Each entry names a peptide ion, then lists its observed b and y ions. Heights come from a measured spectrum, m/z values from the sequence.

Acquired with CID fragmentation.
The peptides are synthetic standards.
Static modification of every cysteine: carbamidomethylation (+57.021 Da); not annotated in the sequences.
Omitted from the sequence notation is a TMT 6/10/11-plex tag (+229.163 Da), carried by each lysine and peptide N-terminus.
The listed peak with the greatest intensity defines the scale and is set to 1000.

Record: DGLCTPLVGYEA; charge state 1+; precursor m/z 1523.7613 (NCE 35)
m/z 1434.714 (I=430) <b11>
m/z 1305.671 (I=330) <b10>
m/z 1179.571 (I=90) <y11>
m/z 1142.608 (I=310) <b9>
m/z 1085.586 (I=1000) <b8>
m/z 986.518 (I=750) <b7>
m/z 873.434 (I=70) <b6>
m/z 849.435 (I=20) <y8>
m/z 776.381 (I=490) <b5>
m/z 748.388 (I=260) <y7>
m/z 675.333 (I=260) <b4>
m/z 515.303 (I=100) <b3>

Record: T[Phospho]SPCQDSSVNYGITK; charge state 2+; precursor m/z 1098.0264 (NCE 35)
m/z 1784.869 (I=410) <y14>
m/z 1718.729 (I=80) <b13>
m/z 1697.837 (I=310) <y13>
m/z 1605.645 (I=20) <b12>
m/z 1600.784 (I=50) <y12>
m/z 1548.624 (I=90) <b11>
m/z 1440.753 (I=30) <y11>
m/z 1385.561 (I=100) <b10>
m/z 1312.695 (I=110) <y10>
m/z 1271.518 (I=70) <b9>
m/z 1197.668 (I=1000) <y9>
m/z 1172.449 (I=10) <b8>
m/z 1110.636 (I=120) <y8>
m/z 1085.417 (I=20) <b7>
m/z 1023.604 (I=160) <y7>
m/z 998.385 (I=710) <b6>
m/z 924.535 (I=450) <y6>
m/z 883.358 (I=110) <b5>
m/z 849.422 (I=60) <y13++>
m/z 810.492 (I=210) <y5>
m/z 755.300 (I=40) <b4>
m/z 720.880 (I=10) <y11++>
m/z 656.851 (I=20) <y10++>
m/z 647.429 (I=310) <y4>
m/z 595.269 (I=40) <b3>
m/z 590.407 (I=70) <y3>
m/z 498.216 (I=100) <b2>
m/z 477.323 (I=240) <y2>
m/z 411.184 (I=270) <b1>
m/z 376.276 (I=160) <y1>

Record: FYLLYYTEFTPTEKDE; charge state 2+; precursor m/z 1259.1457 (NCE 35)
m/z 1977.990 (I=93) <y14>
m/z 1864.905 (I=253) <y13>
m/z 1751.821 (I=613) <y12>
m/z 1667.856 (I=13) <b11>
m/z 1588.758 (I=640) <y11>
m/z 1570.803 (I=93) <b10>
m/z 1469.755 (I=173) <b9>
m/z 1425.695 (I=53) <y10>
m/z 1324.647 (I=27) <y9>
m/z 1322.687 (I=27) <b8>
m/z 1195.604 (I=120) <y8>
m/z 1193.644 (I=67) <b7>
m/z 1185.619 (I=67) <b15++>
m/z 1128.106 (I=13) <b14++>
m/z 1092.597 (I=120) <b6>
m/z 1071.030 (I=27) <y15++>
m/z 1048.536 (I=107) <y7>
m/z 989.498 (I=67) <y14++>
m/z 947.488 (I=107) <y6>
m/z 932.956 (I=13) <y13++>
m/z 929.533 (I=747) <b5>
m/z 850.436 (I=13) <y5>
m/z 766.470 (I=1000) <b4>
m/z 653.386 (I=747) <b3>
m/z 620.345 (I=13) <y3>
m/z 540.302 (I=453) <b2>
m/z 377.239 (I=93) <b1>

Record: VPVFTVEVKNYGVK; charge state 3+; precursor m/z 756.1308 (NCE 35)
m/z 1394.841 (I=10) <y8>
m/z 1265.798 (I=10) <y7>
m/z 1166.730 (I=20) <y6>
m/z 1001.587 (I=20) <b7>
m/z 969.577 (I=1000) <y13++>
m/z 946.058 (I=40) <b13++>
m/z 921.050 (I=20) <y12++>
m/z 896.524 (I=20) <b12++>
m/z 872.544 (I=20) <b6>
m/z 871.516 (I=60) <y11++>
m/z 868.013 (I=30) <b11++>
m/z 809.472 (I=40) <y5>
m/z 797.982 (I=40) <y10++>
m/z 786.482 (I=30) <b10++>
m/z 773.476 (I=10) <b5>
m/z 729.460 (I=40) <b9++>
m/z 697.924 (I=20) <y8++>
m/z 695.429 (I=30) <y4>
m/z 672.428 (I=10) <b4>
m/z 633.403 (I=50) <y7++>
m/z 583.869 (I=20) <y6++>
m/z 532.366 (I=30) <y3>
m/z 475.344 (I=10) <y2>
m/z 376.276 (I=40) <y1>
m/z 329.239 (I=120) <b1>

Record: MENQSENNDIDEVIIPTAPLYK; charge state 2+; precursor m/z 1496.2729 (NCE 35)
m/z 1973.932 (I=560) <b15>
m/z 1860.848 (I=230) <b14>
m/z 1747.764 (I=120) <b13>
m/z 1701.004 (I=30) <y13>
m/z 1648.696 (I=70) <b12>
m/z 1587.920 (I=30) <y12>
m/z 1519.653 (I=120) <b11>
m/z 1472.893 (I=60) <y11>
m/z 1404.626 (I=50) <b10>
m/z 1343.850 (I=30) <y10>
m/z 1291.542 (I=120) <b9>
m/z 1244.782 (I=80) <y9>
m/z 1176.515 (I=20) <b8>
m/z 1131.698 (I=170) <y8>
m/z 1062.472 (I=30) <b7>
m/z 1018.613 (I=1000) <y7>
m/z 948.429 (I=40) <b6>
m/z 921.561 (I=30) <y6>
m/z 820.513 (I=80) <y5>
m/z 819.387 (I=20) <b5>
m/z 749.476 (I=250) <y4>
m/z 732.355 (I=20) <b4>
m/z 539.339 (I=50) <y2>

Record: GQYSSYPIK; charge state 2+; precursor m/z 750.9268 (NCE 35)
m/z 1214.662 (I=50) <y8>
m/z 1125.578 (I=350) <b8>
m/z 1086.603 (I=130) <y7>
m/z 1012.494 (I=50) <b7>
m/z 923.540 (I=270) <y6>
m/z 915.441 (I=630) <b6>
m/z 836.508 (I=150) <y5>
m/z 665.346 (I=300) <b4>
m/z 586.413 (I=1000) <y3>
m/z 578.314 (I=200) <b3>
m/z 489.360 (I=60) <y2>
m/z 418.758 (I=10) <y5++>
m/z 415.250 (I=210) <b2>
m/z 376.276 (I=460) <y1>
m/z 375.242 (I=40) <y4++>
m/z 287.192 (I=70) <b1>

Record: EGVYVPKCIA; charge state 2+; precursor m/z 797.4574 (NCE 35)
m/z 1235.702 (I=160) <y9>
m/z 1178.681 (I=30) <y8>
m/z 1079.612 (I=300) <y7>
m/z 916.549 (I=190) <y6>
m/z 817.480 (I=1000) <y5>
m/z 777.434 (I=600) <b5>
m/z 752.934 (I=390) <b9++>
m/z 720.428 (I=60) <y4>
m/z 696.391 (I=410) <b8++>
m/z 678.366 (I=450) <b4>
m/z 616.376 (I=210) <b7++>
m/z 540.310 (I=10) <y7++>
m/z 515.303 (I=250) <b3>
m/z 416.234 (I=130) <b2>
m/z 359.213 (I=110) <b1>

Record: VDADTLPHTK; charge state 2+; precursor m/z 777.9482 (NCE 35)
m/z 1226.658 (I=100) <y9>
m/z 1179.621 (I=70) <b9>
m/z 1111.631 (I=220) <y8>
m/z 1078.573 (I=120) <b8>
m/z 1040.594 (I=80) <y7>
m/z 941.514 (I=40) <b7>
m/z 925.567 (I=470) <y6>
m/z 844.461 (I=460) <b6>
m/z 824.519 (I=70) <y5>
m/z 731.377 (I=280) <b5>
m/z 711.435 (I=1000) <y4>
m/z 630.330 (I=660) <b4>
m/z 614.382 (I=160) <y3>
m/z 613.833 (I=20) <y9++>
m/z 590.314 (I=20) <b9++>
m/z 556.319 (I=20) <y8++>
m/z 539.790 (I=30) <b8++>
m/z 515.303 (I=70) <b3>
m/z 477.323 (I=240) <y2>
m/z 463.287 (I=10) <y6++>
m/z 444.266 (I=330) <b2>
m/z 412.763 (I=10) <y5++>
m/z 376.276 (I=230) <y1>
m/z 329.239 (I=60) <b1>